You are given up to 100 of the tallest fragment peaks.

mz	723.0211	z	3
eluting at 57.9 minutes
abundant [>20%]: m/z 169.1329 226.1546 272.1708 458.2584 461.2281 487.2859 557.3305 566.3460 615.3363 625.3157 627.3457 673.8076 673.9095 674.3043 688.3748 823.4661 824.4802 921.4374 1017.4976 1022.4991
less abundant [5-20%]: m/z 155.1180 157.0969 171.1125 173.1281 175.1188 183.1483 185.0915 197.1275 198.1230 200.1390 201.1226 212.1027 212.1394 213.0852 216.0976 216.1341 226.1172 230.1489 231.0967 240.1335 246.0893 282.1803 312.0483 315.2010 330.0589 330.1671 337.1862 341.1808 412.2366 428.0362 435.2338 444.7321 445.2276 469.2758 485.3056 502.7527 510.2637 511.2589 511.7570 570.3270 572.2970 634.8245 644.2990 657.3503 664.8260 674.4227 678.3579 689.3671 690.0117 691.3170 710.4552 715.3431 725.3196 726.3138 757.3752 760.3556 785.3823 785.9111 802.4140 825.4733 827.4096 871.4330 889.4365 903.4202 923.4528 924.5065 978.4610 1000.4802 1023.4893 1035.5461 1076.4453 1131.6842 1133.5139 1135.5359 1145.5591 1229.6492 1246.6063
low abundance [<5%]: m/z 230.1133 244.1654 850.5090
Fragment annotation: 487.2859 -> y4, 725.3196 -> y6 +GT(ph), 921.4374 -> y8 +PV, 461.2281 -> y8^2+, 1022.4991 -> y9 +T, 511.7570 -> y9^2+, 230.1489 -> b2 +KT, 458.2584 -> b4 +EV, 557.3305 -> b5 +V, 688.3748 -> b6 +M, 802.4140 -> b7 +N, 889.4365 -> b8 +S, 445.2276 -> b8^2+, 1017.4976 -> b9 +Q, 1145.5591 -> b10 +Q, 1246.6063 -> b11 +T, 469.2758 -> y4-H2O, 570.3270 -> y5-H3PO4, 627.3457 -> y6-H3PO4, 823.4661 -> y8-H3PO4, 903.4202 -> y8-H2O, 412.2366 -> y8-H3PO4^2+, 924.5065 -> y9-H3PO4, 502.7527 -> y9-H2O^2+, 1133.5139 -> y10-NH3, 212.1394 -> b2-H2O, 341.1808 -> b3-H2O, 785.3823 -> b7-NH3, 871.4330 -> b8-H2O, 1000.4802 -> b9-NH3, 157.0969 -> internal VG, 169.1329 -> internal PV-CO, 197.1275 -> internal PV, 212.1027 -> internal QT-H2O, 213.0852 -> internal TE-H2O, 216.0976 -> internal SQ, 226.1546 -> internal PK, 230.1133 -> internal QT, 231.0967 -> internal TE, 246.0893 -> internal MN, 330.1671 -> internal TEV
Peptide call: KTEVVMNSQQTPVGT(ph)PKDK, probability 0.99
Mods: phosphorylation on T15 | Molecular formula: C88H152N25O34PS | Calculated mass: 2166.0392 Da | Backbone bonds with an ion: 11 of 18 | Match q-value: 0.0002

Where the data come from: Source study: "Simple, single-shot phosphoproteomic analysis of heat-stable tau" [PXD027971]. The study's record names Macaca mulatta and Rattus norvegicus. Heat-stable (boiled, high salt, beta-mercaptoethanol) brain lysate; DTT or TCEP reduction, iodoacetamide alkylation, trypsin digestion, C18 desalting; total or TiO2-enriched phosphopeptides; nanoAcquity C18 140 min gradient, Q Exactive Plus, top-20 DDA HCD. Cleaved with trypsin.